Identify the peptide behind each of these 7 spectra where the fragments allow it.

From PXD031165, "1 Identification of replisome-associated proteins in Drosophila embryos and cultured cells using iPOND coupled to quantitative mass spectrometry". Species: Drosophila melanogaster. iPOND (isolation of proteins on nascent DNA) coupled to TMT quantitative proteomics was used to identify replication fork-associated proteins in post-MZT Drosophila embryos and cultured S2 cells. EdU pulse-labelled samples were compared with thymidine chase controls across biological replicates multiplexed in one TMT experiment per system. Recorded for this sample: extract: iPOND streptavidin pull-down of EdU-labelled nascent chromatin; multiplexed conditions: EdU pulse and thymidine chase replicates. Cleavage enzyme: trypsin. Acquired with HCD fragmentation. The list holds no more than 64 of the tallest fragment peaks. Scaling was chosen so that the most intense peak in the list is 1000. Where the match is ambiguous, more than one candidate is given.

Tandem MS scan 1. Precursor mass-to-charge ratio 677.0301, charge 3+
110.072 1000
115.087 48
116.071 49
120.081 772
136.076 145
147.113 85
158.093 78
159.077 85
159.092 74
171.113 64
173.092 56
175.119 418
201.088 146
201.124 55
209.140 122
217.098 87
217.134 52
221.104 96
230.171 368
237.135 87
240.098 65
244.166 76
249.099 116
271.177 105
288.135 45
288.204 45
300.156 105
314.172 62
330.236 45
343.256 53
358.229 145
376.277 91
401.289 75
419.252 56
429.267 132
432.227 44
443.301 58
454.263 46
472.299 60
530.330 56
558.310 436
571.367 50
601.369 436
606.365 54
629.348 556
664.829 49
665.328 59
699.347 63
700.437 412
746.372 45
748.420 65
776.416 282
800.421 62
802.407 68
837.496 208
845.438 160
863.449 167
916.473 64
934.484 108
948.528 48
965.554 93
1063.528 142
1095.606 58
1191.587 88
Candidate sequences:
#1 [+229.1629]-QAEAFSAEQHVAEILR with an M+1 precursor (prob. 99%)
Interpreted peaks: [(110.072, "imm(H)"), (120.081, "imm(F)"), (158.093, "y1-17"), (159.077, "int(SA)"), (171.113, "int(VA)"), (173.092, "int(AE-28)"), (175.119, "y1"), (201.088, "int(AE)"), (209.140, "int(HV-28)"), (230.171, "tag ion"), (237.135, "int(HV)"), (271.177, "y2-17"), (288.204, "y2"), (300.156, "int(VAE)"), (314.172, "int(AEI)"), (330.236, "a1"), (358.229, "b1"), (401.289, "y3"), (419.252, "y7^2"), (429.267, "b2"), (530.330, "y4"), (558.310, "b3"), (601.369, "y5"), (629.348, "b4"), (664.829, "b10^2"), (665.328, "b10^2 M+1"), (700.437, "y6"), (748.420, "a5"), (776.416, "b5"), (837.496, "y7"), (845.438, "b6-18"), (863.449, "b6"), (916.473, "b7-18"), (934.484, "b7"), (948.528, "y8-17"), (965.554, "y8"), (1063.528, "b8"), (1191.587, "b9")]

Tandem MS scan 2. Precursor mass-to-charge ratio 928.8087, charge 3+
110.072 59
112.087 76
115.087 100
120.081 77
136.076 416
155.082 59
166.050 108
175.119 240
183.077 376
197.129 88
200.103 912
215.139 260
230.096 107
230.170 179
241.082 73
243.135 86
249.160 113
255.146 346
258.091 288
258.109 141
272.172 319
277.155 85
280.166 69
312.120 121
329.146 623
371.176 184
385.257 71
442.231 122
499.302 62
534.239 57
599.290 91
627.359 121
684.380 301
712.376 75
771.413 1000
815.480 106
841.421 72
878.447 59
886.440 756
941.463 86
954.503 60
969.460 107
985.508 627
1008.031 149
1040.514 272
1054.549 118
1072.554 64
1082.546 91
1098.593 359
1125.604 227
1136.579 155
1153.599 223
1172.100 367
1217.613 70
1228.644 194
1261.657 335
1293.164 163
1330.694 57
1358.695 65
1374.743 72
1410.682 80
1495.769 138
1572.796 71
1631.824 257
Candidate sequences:
#1 AQEIAQENRLPC[+57.0215]IYLVDSGGANLPR (prob. 99%)
Interpreted peaks: [(112.087, "imm(R-17)"), (136.076, "imm(Y)"), (175.119, "y1"), (183.077, "b2-17"), (200.103, "b2"), (215.139, "int(EI-28)"), (230.096, "int(PC[+57.0215]-28)"), (243.135, "int(EI)"), (249.160, "int(IY-28)"), (255.146, "y2-17"), (258.091, "int(PC[+57.0215])"), (258.109, "int(QE)"), (272.172, "y2"), (277.155, "int(IY)"), (312.120, "b3-17"), (329.146, "b3"), (371.176, "int(LPC[+57.0215])"), (385.257, "y3"), (442.231, "b4"), (499.302, "y4"), (534.239, "int(PC[+57.0215]IY)"), (627.359, "y6"), (684.380, "y7"), (771.413, "y8"), (886.440, "y9"), (985.508, "y10"), (1008.031, "y18^2"), (1040.514, "b9"), (1072.554, "y19^2"), (1098.593, "y11"), (1125.604, "a10"), (1136.579, "y20^2"), (1153.599, "b10"), (1172.100, "y21^2"), (1228.644, "y22^2"), (1261.657, "y12"), (1293.164, "y23^2"), (1374.743, "y13"), (1410.682, "b12"), (1631.824, "y15")]

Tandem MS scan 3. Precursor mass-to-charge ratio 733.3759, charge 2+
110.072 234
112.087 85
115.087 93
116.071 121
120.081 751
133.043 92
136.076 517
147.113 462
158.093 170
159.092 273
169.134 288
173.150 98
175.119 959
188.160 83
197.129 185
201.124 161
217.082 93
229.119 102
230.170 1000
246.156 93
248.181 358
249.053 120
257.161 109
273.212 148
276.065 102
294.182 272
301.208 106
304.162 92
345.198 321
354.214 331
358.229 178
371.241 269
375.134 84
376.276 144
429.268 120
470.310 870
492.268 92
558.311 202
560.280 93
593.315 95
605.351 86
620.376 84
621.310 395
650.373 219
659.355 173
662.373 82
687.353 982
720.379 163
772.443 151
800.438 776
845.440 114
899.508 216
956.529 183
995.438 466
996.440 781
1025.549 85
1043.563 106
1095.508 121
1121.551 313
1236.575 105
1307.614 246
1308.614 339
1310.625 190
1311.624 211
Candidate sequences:
#1 [+229.1629]-DFEVC[+57.0215]DVPVR with an M+1 precursor (prob. 99%)
Interpreted peaks: [(112.087, "imm(R-17)"), (120.081, "imm(F)"), (133.043, "imm(C(cam))"), (158.093, "y1-17"), (175.119, "y1"), (230.170, "tag ion"), (257.161, "y2-17"), (345.198, "b1"), (354.214, "y3-17"), (371.241, "y3"), (375.134, "int(VC[+57.0215]D)"), (470.310, "y4"), (492.268, "b2"), (593.315, "a3"), (621.310, "b3"), (720.379, "b4"), (995.438, "b6"), (996.440, "b6 M+1")]

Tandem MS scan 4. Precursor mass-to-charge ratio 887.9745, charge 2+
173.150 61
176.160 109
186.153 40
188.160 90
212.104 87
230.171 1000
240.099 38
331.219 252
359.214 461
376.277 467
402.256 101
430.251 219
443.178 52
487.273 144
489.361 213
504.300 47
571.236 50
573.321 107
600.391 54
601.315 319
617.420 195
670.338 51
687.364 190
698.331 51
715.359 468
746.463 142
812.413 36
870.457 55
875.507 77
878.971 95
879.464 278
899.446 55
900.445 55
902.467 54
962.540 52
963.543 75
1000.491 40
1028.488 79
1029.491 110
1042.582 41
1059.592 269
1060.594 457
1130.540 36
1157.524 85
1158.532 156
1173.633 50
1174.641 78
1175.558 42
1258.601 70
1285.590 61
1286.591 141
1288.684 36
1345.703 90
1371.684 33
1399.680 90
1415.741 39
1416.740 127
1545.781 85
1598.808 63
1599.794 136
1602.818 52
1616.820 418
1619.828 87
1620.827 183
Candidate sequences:
#1 [+229.1629]-EAGNNPSEEQLK[+229.1629] with an M+1 precursor (prob. 99%)
Interpreted peaks: [(212.104, "int(NP)"), (230.171, "tag ion"), (331.219, "a1"), (359.214, "b1"), (376.277, "y1"), (402.256, "a2"), (430.251, "b2"), (443.178, "int(PSEE)"), (487.273, "b3"), (489.361, "y2"), (571.236, "int(PSEEQ)"), (573.321, "a4"), (600.391, "y3-17"), (601.315, "b4"), (617.420, "y3"), (687.364, "a5"), (698.331, "b5-17"), (715.359, "b5"), (746.463, "y4"), (812.413, "b6"), (875.507, "y5"), (899.446, "b7"), (900.445, "b7 M+1"), (962.540, "y6"), (963.543, "y6 M+1"), (1000.491, "a8"), (1028.488, "b8"), (1029.491, "b8 M+1"), (1059.592, "y7"), (1060.594, "y7 M+1"), (1157.524, "b9"), (1158.532, "b9 M+1"), (1173.633, "y8"), (1174.641, "y8 M+1"), (1285.590, "b10"), (1286.591, "b10 M+1"), (1415.741, "y11"), (1416.740, "y11 M+1")]

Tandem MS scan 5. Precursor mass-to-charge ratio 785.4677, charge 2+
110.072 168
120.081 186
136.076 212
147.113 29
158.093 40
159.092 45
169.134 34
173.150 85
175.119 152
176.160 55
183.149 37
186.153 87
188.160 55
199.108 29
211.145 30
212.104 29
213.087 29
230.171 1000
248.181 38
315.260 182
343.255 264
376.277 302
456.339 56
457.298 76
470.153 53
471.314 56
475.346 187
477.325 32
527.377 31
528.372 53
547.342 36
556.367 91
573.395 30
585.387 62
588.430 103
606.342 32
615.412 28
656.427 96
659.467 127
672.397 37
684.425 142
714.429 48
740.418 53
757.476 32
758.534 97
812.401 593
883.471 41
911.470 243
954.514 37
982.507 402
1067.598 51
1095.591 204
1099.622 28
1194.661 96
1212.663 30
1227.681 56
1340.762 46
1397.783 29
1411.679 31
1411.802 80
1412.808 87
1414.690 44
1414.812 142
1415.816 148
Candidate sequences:
#1 [+229.1629]-LQD[-18.0106]EDVAIVK[+229.1629] (prob. 40%)
#2 [+229.1629]-LQDED[-18.0106]VAIVK[+229.1629] (prob. 40%)
#3 anything else (prob. 20%)
The fragments leave the site open.
Interpreted peaks (first sequence): [(230.171, "tag ion"), (315.260, "a1"), (343.255, "b1"), (376.277, "y1"), (470.153, "int(QD[-18.0106]ED)"), (471.314, "b2"), (475.346, "y2"), (588.430, "y3"), (659.467, "y4"), (758.534, "y5"), (812.401, "b5"), (883.471, "a6"), (911.470, "b6"), (954.514, "a7"), (982.507, "b7"), (1067.598, "a8"), (1095.591, "b8"), (1099.622, "y8"), (1194.661, "b9"), (1227.681, "y9")]

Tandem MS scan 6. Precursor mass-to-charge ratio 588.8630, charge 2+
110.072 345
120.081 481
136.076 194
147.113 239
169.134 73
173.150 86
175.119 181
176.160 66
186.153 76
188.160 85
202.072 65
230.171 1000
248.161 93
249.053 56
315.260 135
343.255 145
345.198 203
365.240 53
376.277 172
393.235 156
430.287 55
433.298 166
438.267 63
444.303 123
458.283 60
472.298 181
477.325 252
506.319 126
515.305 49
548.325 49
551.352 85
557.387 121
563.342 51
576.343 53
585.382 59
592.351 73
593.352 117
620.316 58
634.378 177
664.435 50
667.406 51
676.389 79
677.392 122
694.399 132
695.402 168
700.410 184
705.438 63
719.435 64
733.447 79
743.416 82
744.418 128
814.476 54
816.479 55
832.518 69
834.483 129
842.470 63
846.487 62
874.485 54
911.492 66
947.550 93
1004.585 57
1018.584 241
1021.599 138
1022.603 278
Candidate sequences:
#1 [+229.1629]-DLGLDGK[+229.1629] with an M+1 precursor (prob. 85%)
#2 anything else (prob. 15%)
Interpreted peaks: [(230.171, "tag ion"), (345.198, "b1"), (376.277, "y1"), (430.287, "a2"), (433.298, "y2"), (458.283, "b2"), (515.305, "b3"), (548.325, "y3"), (743.416, "b5"), (744.418, "b5 M+1")]

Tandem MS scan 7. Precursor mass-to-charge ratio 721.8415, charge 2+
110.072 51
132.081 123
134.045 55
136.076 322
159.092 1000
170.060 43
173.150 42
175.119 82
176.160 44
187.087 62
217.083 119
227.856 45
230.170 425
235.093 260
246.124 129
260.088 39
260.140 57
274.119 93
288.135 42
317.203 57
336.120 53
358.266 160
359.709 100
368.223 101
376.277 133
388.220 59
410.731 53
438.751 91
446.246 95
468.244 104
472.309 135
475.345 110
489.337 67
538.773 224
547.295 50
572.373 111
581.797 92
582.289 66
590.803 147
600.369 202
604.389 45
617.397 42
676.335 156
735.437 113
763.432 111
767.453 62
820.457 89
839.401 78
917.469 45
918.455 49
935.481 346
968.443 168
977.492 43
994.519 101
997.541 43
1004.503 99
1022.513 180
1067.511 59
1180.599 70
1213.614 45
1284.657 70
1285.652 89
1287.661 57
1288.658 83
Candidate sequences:
#1 K[+229.1629]NQYGDSWTD (prob. 90%)
#2 [+229.1629]-KNQYGDSWTD (prob. 5%)
The fragments leave the site open.
Interpreted peaks (first sequence): [(134.045, "y1"), (136.076, "imm(Y)"), (159.092, "imm(W)"), (217.083, "y2-18"), (230.170, "tag ion"), (235.093, "y2"), (246.124, "int(SW-28)"), (260.088, "int(GDS)"), (260.140, "int(WT-28)"), (274.119, "int(SW)"), (288.135, "int(WT)"), (336.120, "int(YGD)"), (410.731, "b5^2"), (468.244, "b6^2"), (472.309, "b2"), (572.373, "a3"), (600.369, "b3"), (735.437, "a4"), (763.432, "b4"), (820.457, "b5"), (917.469, "b6-18"), (918.455, "b6-17"), (935.481, "b6"), (994.519, "a7"), (1004.503, "b7-18"), (1022.513, "b7")]